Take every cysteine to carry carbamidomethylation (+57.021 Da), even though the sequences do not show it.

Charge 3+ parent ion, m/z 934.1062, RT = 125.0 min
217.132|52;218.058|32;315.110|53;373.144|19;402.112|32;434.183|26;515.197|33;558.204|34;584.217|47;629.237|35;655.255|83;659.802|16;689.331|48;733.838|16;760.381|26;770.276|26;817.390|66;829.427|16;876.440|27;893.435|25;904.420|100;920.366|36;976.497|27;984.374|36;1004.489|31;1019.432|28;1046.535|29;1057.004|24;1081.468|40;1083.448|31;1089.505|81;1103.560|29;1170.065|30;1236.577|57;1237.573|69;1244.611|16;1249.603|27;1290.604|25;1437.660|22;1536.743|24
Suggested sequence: CGPFGAVFRPDNFVFGQSGAGNNWAK
Certainty: 90%
Elemental formula: C127H178N36O35S
Calculated monoisotopic mass: 2799.2976 Da
Precursor error: -0.3 ppm
Intensity explained: 39%
Ions assigned: 218.058 b(2)+ | 315.110 b(3)+ | 659.802 b(12)++ | 689.331 y(6)+ | 760.381 y(7)+ | 817.390 y(8)+ | 904.420 y(9)+ | 1089.505 y(11)+ | 1170.065 y(22)++ | 1236.577 y(12)+ | 1237.573 y(12)+ iso1

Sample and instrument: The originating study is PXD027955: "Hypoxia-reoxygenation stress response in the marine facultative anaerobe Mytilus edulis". The biological material was derived from Mytilus edulis. Sample details: material: digestive gland mitochondria; extract: phosphoprotein enrichment; treatment: normoxic control. Digestion was done with trypsin. Measurements were performed with Q Exactive as the instrument.